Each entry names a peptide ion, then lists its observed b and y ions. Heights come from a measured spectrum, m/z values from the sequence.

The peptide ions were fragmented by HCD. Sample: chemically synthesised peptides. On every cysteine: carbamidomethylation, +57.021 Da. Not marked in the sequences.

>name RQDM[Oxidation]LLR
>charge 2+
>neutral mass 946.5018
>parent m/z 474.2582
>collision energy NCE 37
No.,m/z,I(rel),label
1,175.119,1.00,y1
2,274.118,0.05,b4 2+
3,285.167,0.07,b2
4,288.203,0.05,y2
5,400.194,0.53,b3
6,401.287,0.07,y3
7,547.229,0.13,b4
8,548.323,0.04,y4
9,660.313,0.12,b5
10,773.397,0.05,b6
11,791.408,0.04,y6

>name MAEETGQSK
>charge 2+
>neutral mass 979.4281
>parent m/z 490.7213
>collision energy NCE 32
No.,m/z,I(rel),label
1,147.113,0.92,y1
2,203.085,0.51,b2
3,234.145,0.21,y2
4,332.127,0.13,b3
5,419.225,0.28,y4
6,520.273,0.50,y5
7,649.315,0.45,y6
8,778.358,0.85,y7
9,849.395,1.00,y8

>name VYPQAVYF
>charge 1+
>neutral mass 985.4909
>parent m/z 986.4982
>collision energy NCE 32
No.,m/z,I(rel),label
1,263.139,0.22,b2
2,329.150,0.21,y2
3,488.250,0.09,b4
4,559.287,1.00,b5
5,658.356,0.30,b6
6,724.366,0.52,y6
7,821.419,0.03,b7

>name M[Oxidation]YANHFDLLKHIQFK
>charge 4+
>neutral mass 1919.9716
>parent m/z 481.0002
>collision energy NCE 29
No.,m/z,I(rel),label
1,147.113,0.20,y1
2,268.166,0.04,y4 2+
3,294.181,0.29,y2
4,311.106,0.06,b2
5,317.126,0.06,b5 2+
6,336.695,1.00,y5 2+
7,342.887,0.07,y8 3+
8,382.143,0.05,b3
9,400.742,0.14,y6 2+
10,422.240,0.21,y3
11,430.252,0.12,y10 3+
12,448.174,0.03,b7 2+
13,457.285,0.16,y7 2+
14,475.938,0.25,y11 3+
15,496.186,0.07,b4
16,513.827,0.32,y8 2+
17,513.953,0.37,y12 3+
18,535.324,0.46,y4
19,537.632,0.82,y13 3+
20,571.340,0.62,y9 2+
21,591.986,0.47,y14 3+
22,625.305,0.02,b10 2+
23,633.245,0.04,b5
24,644.874,0.49,y10 2+
25,672.383,0.50,y5
26,713.404,0.16,y11 2+
27,770.425,0.06,y12 2+
28,800.478,0.14,y6
29,805.944,0.04,y13 2+
30,895.340,0.02,b7
31,913.562,0.04,y7
32,1008.424,0.02,b8
33,1121.508,0.02,b9

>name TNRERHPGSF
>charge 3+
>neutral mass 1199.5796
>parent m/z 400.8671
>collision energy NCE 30
No.,m/z,I(rel),label
1,166.086,0.99,y1
2,253.118,0.35,y2
3,329.175,0.32,b5 2+
4,397.704,1.00,b6 2+
5,407.193,0.26,y4
6,446.231,0.17,b7 2+
7,474.742,0.89,b8 2+
8,501.242,0.13,b4
9,518.258,0.42,b9 2+
10,657.343,0.41,b5

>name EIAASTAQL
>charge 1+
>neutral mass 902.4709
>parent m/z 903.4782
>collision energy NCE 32
No.,m/z,I(rel),label
1,132.102,0.01,y1
2,243.134,0.75,b2
3,260.160,0.43,y2
4,314.171,1.00,b3
5,331.198,0.14,y3
6,385.208,0.61,b4
7,432.245,0.07,y4
8,472.240,0.12,b5
9,573.288,0.13,b6
10,644.325,0.12,b7
11,661.352,0.07,y7
12,772.384,0.04,b8

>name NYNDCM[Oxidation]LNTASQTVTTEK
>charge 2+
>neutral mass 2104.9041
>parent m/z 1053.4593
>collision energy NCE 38
No.,m/z,I(rel),label
1,147.113,0.22,y1
2,276.155,0.23,y2
3,278.114,0.40,b2
4,377.203,0.45,y3
5,392.156,0.08,b3
6,478.251,1.00,y4
7,507.183,0.15,b4
8,577.319,0.26,y5
9,678.367,0.28,y6
10,806.425,0.11,y7
11,893.457,0.33,y8
12,964.495,0.24,y9
13,1065.542,0.26,y10
14,1179.585,0.24,y11
15,1292.669,0.07,y12

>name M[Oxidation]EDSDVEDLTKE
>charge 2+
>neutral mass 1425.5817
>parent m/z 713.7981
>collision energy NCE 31
No.,m/z,I(rel),label
1,148.060,0.30,y1
2,276.155,0.95,y2
3,277.085,0.86,b2
4,377.203,0.71,y3
5,392.112,0.54,b3
6,479.144,0.16,b4
7,490.287,0.36,y4
8,594.171,0.29,b5
9,605.314,0.57,y5
10,693.240,0.21,b6
11,734.357,0.68,y6
12,833.425,0.45,y7
13,937.309,0.18,b8
14,948.452,0.36,y8
15,1035.484,0.59,y9
16,1150.511,1.00,y10
17,1279.536,0.16,b11

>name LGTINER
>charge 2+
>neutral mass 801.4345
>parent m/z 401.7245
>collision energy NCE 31
No.,m/z,I(rel),label
1,171.113,0.15,b2
2,175.119,0.21,y1
3,266.148,0.02,y4 2+
4,272.160,0.06,b3
5,304.162,0.05,y2
6,418.204,0.49,y3
7,531.289,0.31,y4
8,632.336,0.37,y5
9,689.358,1.00,y6

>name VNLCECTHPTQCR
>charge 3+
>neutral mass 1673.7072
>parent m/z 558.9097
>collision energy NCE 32
No.,m/z,I(rel),label
1,175.119,0.05,y1
2,214.119,0.45,b2
3,327.203,0.11,b3
4,331.158,0.05,y5 2+
5,335.150,0.04,y2
6,399.687,0.06,y6 2+
7,450.211,0.02,y7 2+
8,463.208,0.04,y3
9,487.233,0.05,b4
10,530.227,0.16,y8 2+
11,564.256,0.06,y4
12,594.748,0.29,y9 2+
13,661.309,1.00,y5
14,674.763,0.75,y10 2+
15,731.305,0.58,y11 2+
16,788.327,0.28,y12 2+
17,798.368,0.19,y6
18,899.415,0.10,y7
19,1059.446,0.08,y8
20,1188.488,0.08,y9
21,1348.519,0.02,y10

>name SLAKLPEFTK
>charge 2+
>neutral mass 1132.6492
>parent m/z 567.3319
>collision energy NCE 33
No.,m/z,I(rel),label
1,147.113,0.24,y1
2,201.123,0.60,b2
3,248.160,0.20,y2
4,272.160,0.12,b3
5,395.229,0.18,y3
6,400.255,0.09,b4
7,431.755,0.14,y7 2+
8,467.274,0.32,y8 2+
9,494.279,0.01,b9 2+
10,513.340,0.28,b5
11,523.816,0.10,y9 2+
12,524.271,0.03,y4
13,621.324,1.00,y5
14,734.408,0.57,y6
15,739.435,0.08,b7
16,862.503,0.27,y7
17,886.503,0.07,b8
18,933.540,0.50,y8
19,987.551,0.04,b9

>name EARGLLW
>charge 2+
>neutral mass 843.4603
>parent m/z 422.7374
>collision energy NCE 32
No.,m/z,I(rel),label
1,205.097,1.00,y1
2,318.181,0.05,y2
3,357.188,0.04,b3
4,414.210,0.06,b4
5,527.294,0.43,b5
6,640.378,0.40,b6
7,644.388,0.02,y5
8,715.425,0.03,y6